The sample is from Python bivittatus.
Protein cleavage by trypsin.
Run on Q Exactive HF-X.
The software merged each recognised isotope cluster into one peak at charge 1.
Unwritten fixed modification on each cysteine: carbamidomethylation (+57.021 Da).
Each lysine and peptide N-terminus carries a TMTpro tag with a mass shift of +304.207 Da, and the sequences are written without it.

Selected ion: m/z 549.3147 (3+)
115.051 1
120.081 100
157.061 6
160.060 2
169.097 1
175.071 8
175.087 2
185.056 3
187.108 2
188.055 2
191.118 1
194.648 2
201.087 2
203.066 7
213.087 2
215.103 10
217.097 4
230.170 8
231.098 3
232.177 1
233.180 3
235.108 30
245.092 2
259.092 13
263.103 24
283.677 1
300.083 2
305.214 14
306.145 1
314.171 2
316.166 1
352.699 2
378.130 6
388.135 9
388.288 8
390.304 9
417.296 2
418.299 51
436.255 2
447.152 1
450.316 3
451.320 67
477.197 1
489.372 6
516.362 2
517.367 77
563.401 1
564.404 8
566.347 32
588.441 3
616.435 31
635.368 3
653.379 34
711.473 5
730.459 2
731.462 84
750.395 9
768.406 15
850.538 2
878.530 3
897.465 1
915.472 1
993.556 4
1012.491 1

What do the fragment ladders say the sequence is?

The precursor ion at m/z 549.3147 carries charge 3+, so its neutral mass is 1644.922 Da.

y series, reading in from the C-terminus, initial value water plus a proton (19.018):
y1 451.320: +432.302 = K(+304.21)
y2 566.347: +115.027 = D
y3 653.379: +87.032 = S
y4 768.406: +115.027 = D
y5 915.472: +147.066 = F
From: last y ion; to: whole peptide (MH+); difference: 730.46 = a gap (residues unknown)

The b series is read from the N-terminus and starts from a proton (1.007):
b1 418.299: +417.292 = L/I with the terminal +304.21
b2 517.367: +99.068 = V
b3 616.435: +99.068 = V
b4 731.462: +115.027 = D
b5 878.530: +147.068 = F
b6 993.556: +115.026 = D
How far from the last b ion to MH+ minus water? 634.36 = a gap (residues unknown)

With a calculated mass of 1644.922 Da, LVVDFDSDK is the matched peptide. The mass differences alone cannot distinguish L from I.

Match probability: 99%
Fragment ions: 120.081: imm(F) | 731.462: b4 | 517.367: b2 | 451.320: y1 | 418.299: b1 | 653.379: y3 | 566.347: y2 | 616.435: b3 | 235.108: internal DF-CO | 263.103: internal DF | 768.406: y4 | 305.214: intact tag | 215.103: internal VD | 390.304: a1 | 750.395: y4-H2O | 175.071: internal DS-CO | 203.066: internal DS | 489.372: a2 | 378.130: internal DFD | 993.556: b6 | 185.056: internal DS-H2O | 878.530: b5 | 588.441: a3 | 635.368: y3-H2O | 314.171: internal VVD | 187.108: internal VD-CO | 850.538: a5 | 897.465: y5-H2O | 283.677: y2^2 | 477.197: internal VDFD | 915.472: y5 | 1012.491: y6-H2O